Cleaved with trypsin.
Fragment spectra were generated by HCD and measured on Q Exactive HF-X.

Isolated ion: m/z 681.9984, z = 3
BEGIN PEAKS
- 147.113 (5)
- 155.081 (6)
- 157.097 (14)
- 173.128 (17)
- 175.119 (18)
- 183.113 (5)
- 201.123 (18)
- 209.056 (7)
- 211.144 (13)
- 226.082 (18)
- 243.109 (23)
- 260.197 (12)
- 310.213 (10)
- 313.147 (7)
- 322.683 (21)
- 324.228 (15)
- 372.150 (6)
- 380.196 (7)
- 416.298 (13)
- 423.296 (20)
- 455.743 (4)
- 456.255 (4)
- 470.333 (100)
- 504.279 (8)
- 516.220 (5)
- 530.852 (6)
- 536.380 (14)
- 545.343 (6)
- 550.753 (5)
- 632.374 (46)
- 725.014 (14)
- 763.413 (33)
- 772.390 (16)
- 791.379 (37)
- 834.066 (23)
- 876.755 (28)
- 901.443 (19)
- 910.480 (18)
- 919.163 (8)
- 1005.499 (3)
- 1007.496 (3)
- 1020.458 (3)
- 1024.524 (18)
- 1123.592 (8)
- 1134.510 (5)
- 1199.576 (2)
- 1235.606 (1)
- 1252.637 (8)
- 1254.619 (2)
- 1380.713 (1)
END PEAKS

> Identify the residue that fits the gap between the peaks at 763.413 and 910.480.
A gap of 147.067 fits phenylalanine (F), residue mass 147.068.

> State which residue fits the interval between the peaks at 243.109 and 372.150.
The spacing of 129.041 matches glutamate (E), whose residue mass is 129.043.

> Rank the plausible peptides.
NQEEYKEVNFMSELRK, 0.99

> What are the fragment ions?
y5 at 632.374, y6 at 763.413, b2 at 243.109, y14++ at 901.443, y8 at 1024.524, b2-NH3 at 226.082, y7 at 910.480, y3 at 416.298, y10 at 1252.637, y9 at 1123.592, y4 at 545.343, b3 at 372.150, b9 at 1134.510, y1 at 147.113, y7++ at 455.743, b8 at 1020.458, y8-NH3 at 1007.496, y10-NH3 at 1235.606

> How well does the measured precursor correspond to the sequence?
Against the calculated m/z of 681.9983, the error is +0.1 ppm.

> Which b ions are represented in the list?
b2, b3, b8 and b9.

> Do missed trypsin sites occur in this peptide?
missed=2; after K6 and R15.